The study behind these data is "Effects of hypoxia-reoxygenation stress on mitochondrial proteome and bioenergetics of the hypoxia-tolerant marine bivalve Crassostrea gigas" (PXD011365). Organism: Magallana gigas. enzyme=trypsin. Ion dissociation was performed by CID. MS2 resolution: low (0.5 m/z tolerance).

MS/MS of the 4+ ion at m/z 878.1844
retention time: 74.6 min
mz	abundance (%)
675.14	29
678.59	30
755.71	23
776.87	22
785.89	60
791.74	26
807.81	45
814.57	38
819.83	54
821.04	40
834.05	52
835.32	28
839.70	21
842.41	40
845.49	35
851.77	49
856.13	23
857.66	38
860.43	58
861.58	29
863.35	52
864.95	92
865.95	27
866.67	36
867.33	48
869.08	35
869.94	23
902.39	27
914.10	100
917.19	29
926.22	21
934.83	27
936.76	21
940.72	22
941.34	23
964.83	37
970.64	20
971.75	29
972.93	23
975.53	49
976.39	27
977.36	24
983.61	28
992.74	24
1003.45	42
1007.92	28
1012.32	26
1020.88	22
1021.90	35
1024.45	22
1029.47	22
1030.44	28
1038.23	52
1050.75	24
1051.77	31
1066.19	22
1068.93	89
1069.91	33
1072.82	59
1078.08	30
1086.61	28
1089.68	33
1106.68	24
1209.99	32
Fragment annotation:
mz,ion
678.59,b12^2
785.89,b14^2
819.83,y16^2
863.35,y17^2
914.10,y18^2
936.76,b17^2
964.83,b18^2
970.64,y19^2
1024.45,b9-NH3
1078.08,y21^2
Shortlist:
1. HPMVSNFDLSNLNTITSGAAPLGEGLTHEVMTR (strong)
Calculated monoisotopic mass: 3508.7079 Da
Precursor mass error: +0.2 ppm
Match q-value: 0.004
Protein: Luciferin 4-monooxygenase (CGI_10013706, K1RFD4)
Organism: Magallana gigas